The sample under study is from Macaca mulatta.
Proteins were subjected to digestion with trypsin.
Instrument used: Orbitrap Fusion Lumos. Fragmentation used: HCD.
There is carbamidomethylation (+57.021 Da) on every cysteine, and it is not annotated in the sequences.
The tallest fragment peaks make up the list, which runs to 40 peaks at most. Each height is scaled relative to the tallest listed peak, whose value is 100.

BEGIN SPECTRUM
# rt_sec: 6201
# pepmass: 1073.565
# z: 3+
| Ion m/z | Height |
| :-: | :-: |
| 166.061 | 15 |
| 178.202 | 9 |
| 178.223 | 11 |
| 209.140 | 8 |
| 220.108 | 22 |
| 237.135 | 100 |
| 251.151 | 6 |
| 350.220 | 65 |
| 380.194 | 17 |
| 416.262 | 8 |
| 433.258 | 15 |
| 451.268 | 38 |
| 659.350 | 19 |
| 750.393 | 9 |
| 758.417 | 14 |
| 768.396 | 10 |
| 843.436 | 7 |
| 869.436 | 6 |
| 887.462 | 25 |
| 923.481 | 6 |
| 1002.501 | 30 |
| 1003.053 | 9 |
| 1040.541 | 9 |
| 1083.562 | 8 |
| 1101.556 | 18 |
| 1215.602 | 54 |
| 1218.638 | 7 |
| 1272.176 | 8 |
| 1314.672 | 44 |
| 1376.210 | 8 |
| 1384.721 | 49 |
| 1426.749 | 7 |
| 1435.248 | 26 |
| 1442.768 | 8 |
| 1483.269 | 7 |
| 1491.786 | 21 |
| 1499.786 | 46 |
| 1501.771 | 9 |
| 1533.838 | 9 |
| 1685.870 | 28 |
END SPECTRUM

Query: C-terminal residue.
Arginine, symbol R.

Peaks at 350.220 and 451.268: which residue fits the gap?
The spacing of 101.048 matches threonine (T), whose residue mass is 101.048.

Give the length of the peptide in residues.
Residues: 30.

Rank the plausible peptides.
VHLTPEEKNAVTTLWGKVNVDEVGGEALGR, 99%

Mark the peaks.
237.135 is b2 | 350.220 is b3 | 1215.602 is y12 | 1384.721 is y26++ | 1499.786 is y15 | 1314.672 is y13 | 451.268 is b4 | 1685.870 is y16 | 1435.248 is y27++ | 887.462 is y9 | 1491.786 is y28++ | 659.350 is y7 | 1101.556 is y11 | 433.258 is b4-H2O | 758.417 is y8 | 750.393 is y15++ | 1533.838 is b14 | 1040.541 is y29+++ | 209.140 is a2 | 1442.768 is y14 | 1272.176 is b23-NH3++ | 416.262 is y4 | 1376.210 is y26-NH3++ | 1483.269 is y28-NH3++ | 843.436 is y16++ | 251.151 is int HL